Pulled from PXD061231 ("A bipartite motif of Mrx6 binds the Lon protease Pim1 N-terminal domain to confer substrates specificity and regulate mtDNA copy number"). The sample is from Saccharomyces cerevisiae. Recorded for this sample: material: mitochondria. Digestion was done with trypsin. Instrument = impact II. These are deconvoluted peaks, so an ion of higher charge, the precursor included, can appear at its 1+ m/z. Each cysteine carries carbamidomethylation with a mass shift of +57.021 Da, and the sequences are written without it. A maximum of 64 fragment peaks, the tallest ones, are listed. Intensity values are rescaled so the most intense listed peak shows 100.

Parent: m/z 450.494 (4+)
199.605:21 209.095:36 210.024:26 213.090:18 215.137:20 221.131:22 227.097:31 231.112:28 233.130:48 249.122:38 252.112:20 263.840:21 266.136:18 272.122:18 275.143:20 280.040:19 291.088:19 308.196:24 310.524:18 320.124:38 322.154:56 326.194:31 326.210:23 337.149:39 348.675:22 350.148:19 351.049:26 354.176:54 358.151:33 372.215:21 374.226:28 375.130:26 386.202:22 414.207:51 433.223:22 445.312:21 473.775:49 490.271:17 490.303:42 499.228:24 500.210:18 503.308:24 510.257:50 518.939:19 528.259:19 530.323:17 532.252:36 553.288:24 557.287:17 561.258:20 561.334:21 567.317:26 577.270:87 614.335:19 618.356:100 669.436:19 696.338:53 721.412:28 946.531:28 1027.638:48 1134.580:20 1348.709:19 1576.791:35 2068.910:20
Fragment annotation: b3 (414.21); y4 (445.31); y8 2+ (473.78); y9 2+ (530.32); b4 (577.27); y6-NH3 (669.44); y8 (946.53)
Candidate: QREYYLMEQLKGIK (prob. 0.90)
Modified residues: none | Bonds covered: 5 of 13 | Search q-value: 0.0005 | From protein: Lon protease homolog, mitochondrial (PIM1, P36775) | Taxon: Saccharomyces cerevisiae | Neutral mass: 1797.947 Da | Stretches of unproven order: Q1-E3, M7-L10, K11-K14